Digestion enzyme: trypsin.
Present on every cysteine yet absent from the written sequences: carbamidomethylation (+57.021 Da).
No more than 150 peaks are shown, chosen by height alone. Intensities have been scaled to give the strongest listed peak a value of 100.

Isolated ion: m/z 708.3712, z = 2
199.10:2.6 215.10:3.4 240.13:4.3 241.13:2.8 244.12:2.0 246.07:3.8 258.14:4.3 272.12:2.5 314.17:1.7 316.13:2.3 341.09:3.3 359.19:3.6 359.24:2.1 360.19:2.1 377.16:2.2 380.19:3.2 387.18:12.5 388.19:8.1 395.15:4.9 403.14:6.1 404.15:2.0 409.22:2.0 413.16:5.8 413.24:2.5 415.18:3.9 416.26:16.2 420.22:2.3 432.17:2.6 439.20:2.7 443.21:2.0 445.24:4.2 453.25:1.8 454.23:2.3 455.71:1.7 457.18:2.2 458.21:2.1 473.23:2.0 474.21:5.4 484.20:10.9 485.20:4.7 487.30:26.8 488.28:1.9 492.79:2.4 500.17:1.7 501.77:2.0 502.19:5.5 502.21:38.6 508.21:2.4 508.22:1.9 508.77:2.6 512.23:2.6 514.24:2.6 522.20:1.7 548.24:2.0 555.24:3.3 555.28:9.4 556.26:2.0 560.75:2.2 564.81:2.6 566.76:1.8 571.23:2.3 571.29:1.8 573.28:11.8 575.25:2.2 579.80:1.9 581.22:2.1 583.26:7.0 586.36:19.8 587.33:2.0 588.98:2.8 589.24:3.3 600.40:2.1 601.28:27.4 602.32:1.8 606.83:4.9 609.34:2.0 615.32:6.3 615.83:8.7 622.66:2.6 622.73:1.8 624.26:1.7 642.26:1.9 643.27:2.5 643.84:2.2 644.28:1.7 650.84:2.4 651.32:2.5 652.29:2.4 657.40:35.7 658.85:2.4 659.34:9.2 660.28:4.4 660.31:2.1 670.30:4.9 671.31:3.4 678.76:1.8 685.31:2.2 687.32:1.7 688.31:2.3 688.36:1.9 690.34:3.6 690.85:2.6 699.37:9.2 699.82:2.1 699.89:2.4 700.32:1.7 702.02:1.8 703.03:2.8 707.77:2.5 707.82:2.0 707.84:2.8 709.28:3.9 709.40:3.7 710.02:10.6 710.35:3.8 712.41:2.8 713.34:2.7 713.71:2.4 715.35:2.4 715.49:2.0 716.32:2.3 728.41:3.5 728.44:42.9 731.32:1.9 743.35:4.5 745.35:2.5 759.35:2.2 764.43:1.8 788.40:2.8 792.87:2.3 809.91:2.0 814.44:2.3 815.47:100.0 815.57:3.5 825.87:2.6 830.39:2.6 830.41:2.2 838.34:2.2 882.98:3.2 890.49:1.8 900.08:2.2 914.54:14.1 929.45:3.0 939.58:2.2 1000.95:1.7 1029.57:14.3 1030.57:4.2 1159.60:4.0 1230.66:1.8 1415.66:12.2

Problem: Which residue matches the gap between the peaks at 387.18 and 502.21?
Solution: gap=115.03; residue=aspartate (D); residue mass=115.03

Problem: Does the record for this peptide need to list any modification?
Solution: None.

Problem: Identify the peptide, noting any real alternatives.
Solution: {"VSAEDVSAAVAGAIR": "99%"}

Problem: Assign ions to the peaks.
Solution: 240.13 b3-H2O, 359.19 a4, 359.24 y3, 387.18 b4, 403.14 internal SAED, 404.15 internal SAED isotope, 415.18 internal AEDV, 416.26 y4, 484.20 b5-H2O, 485.20 b5-H2O isotope, 487.30 y5, 502.21 b5, 571.29 y12-NH3 2+, 573.28 a6, 579.80 y12 2+, 583.26 b6-H2O, 586.36 y6, 601.28 b6, 615.32 y13 2+, 615.83 y13 2+ isotope, 657.40 y7, 658.85 y14 2+, 660.31 a7, 670.30 b7-H2O, 671.31 b7-H2O isotope, 688.31 b7, 699.37 prec-H2O 2+, 728.44 y8, 759.35 b8, 815.47 y9, 830.39 b9, 914.54 y10, 929.45 b10, 1029.57 y11, 1030.57 y11 isotope

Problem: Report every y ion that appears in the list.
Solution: y3, y4, y5, y6, y7, y8, y9, y10, y11, y12, y13 and y14.

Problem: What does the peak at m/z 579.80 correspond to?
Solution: mz=579.80; ion=y12 2+; description=the last 12 residues (EDVSAAVAGAIR), charge 2+

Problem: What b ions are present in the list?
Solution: b4, b5, b6, b7, b8, b9 and b10.

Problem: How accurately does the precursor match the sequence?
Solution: Theory gives m/z 708.3781; the error is then -9.7 ppm.